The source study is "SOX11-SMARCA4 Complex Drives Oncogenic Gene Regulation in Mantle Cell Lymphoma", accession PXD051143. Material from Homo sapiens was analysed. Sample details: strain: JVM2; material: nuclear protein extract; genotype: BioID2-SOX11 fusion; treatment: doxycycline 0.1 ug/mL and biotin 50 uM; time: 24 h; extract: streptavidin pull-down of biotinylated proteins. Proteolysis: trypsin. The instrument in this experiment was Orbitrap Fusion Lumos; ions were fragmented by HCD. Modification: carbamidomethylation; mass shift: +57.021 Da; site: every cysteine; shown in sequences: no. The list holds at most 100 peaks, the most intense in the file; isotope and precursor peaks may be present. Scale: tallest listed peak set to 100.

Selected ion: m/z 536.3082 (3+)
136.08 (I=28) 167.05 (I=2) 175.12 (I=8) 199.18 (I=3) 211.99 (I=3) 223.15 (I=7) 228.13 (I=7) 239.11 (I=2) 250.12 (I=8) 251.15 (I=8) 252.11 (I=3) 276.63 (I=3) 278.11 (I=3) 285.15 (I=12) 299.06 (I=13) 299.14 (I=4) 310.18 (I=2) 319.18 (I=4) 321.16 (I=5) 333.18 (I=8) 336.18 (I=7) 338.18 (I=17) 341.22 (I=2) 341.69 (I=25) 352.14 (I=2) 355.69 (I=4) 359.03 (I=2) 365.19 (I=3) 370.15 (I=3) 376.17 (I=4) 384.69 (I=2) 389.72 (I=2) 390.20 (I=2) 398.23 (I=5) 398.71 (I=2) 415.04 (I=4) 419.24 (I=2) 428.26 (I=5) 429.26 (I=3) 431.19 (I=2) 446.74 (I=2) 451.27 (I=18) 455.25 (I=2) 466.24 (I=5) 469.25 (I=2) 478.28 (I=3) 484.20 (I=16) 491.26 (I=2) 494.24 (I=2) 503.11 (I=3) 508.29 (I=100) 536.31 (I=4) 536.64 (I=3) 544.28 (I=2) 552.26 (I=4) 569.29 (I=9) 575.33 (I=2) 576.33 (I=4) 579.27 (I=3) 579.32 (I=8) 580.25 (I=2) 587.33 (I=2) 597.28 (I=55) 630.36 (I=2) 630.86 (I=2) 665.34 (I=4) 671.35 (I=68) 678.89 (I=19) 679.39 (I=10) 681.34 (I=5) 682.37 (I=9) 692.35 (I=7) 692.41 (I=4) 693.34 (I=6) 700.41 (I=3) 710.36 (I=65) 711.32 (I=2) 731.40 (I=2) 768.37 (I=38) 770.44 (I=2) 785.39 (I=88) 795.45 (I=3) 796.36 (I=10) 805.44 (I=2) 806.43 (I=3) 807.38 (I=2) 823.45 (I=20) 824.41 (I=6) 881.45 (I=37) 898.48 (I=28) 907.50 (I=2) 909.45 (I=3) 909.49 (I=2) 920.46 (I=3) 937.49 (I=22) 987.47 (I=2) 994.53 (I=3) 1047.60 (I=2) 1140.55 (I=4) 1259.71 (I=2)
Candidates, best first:
* HLPPAALHLIAYYK, 0.90
Modifications: none
Matched intensity: 10%
Cleavages seen: 7 of 13
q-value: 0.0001
Protein: Tyrosine-protein kinase BAZ1B (BAZ1B, Q9UIG0)
Protein's organism: Homo sapiens
Peak labels: 310.18 is y2, 544.28 is y4, 770.44 is y6, 907.50 is y7, 1259.71 is y11, 630.36 is y11^2+, 678.89 is y12^2+, 251.15 is b2, 587.33 is b6, 700.41 is b7, 419.24 is b8^2+, 223.15 is a2, 536.31 is precursor^3+, 136.08 is imm(Y), 536.64 is precursor^3+ M+1, 630.86 is y11^2+ M+1, 679.39 is y12^2+ M+1
Likely also present: MTHNLLLNYGLYR [z=3] - 175.12 is y1, 338.18 is y2, 370.15 is b3, 451.27 is y3, 484.20 is b4, 508.29 is y4, 597.28 is b5, 671.35 is y5, 710.36 is b6, 785.39 is y6, 823.45 is b7, 898.48 is y7, 937.49 is b8